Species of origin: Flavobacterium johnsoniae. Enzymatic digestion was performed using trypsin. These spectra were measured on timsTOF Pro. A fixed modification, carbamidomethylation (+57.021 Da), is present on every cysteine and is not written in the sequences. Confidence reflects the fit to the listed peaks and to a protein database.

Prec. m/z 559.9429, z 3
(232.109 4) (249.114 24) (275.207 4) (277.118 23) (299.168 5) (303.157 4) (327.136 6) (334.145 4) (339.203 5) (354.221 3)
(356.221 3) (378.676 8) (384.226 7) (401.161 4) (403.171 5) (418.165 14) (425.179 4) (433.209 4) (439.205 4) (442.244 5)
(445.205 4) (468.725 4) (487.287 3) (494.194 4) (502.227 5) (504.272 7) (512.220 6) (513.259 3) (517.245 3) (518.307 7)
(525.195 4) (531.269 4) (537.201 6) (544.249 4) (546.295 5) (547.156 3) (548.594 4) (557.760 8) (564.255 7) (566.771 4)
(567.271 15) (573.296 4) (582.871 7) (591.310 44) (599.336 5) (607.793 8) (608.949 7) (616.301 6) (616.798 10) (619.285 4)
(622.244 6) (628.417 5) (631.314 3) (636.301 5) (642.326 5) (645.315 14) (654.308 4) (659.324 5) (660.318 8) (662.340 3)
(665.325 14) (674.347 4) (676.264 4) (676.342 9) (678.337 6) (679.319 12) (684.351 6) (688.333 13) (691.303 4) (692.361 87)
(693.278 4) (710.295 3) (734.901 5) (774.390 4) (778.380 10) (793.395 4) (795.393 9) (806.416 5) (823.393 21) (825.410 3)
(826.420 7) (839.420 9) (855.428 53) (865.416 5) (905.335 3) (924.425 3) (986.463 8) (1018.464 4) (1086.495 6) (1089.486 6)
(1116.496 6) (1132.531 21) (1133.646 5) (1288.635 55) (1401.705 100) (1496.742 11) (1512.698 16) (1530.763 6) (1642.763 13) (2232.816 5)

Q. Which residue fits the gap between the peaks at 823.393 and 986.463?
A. The peaks are 163.070 apart, matching tyrosine (Y) with residue mass 163.063.

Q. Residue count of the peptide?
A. Number of residues: 14.

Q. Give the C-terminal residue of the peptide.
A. Lysine [K].

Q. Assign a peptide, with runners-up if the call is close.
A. FELGVNYYTSNDKK
Conf.: 99%
Also possible: nothing close

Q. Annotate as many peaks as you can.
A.
y2 275.21
y4 504.27
y5 591.31
y6 692.36
y7 855.43
y8 1018.46
y9 1132.53
y9++ 566.77
y10++ 616.30
y11 1288.64
y12 1401.71
y13 1530.76
b2 277.12
b5 546.30
b7 823.39
b8 986.46
y5-H2O 573.30
y6-H2O 674.35
y9-H2O++ 557.76
y10-NH3++ 607.79
y11-NH3++ 636.30
b6-H2O 642.33
internal YY 327.14
internal LGVN 384.23
internal SNDK 445.21

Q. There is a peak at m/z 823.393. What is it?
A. Ion: b7. m/z: 823.393. Corresponds to the first 7 residues (FELGVNY), charge 1+.

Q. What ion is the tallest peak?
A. The signal at m/z 1401.705 is annotated y12: the last 12 residues (LGVNYYTSNDKK), charge 1+.

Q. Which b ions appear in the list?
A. b2, b5, b7 and b8.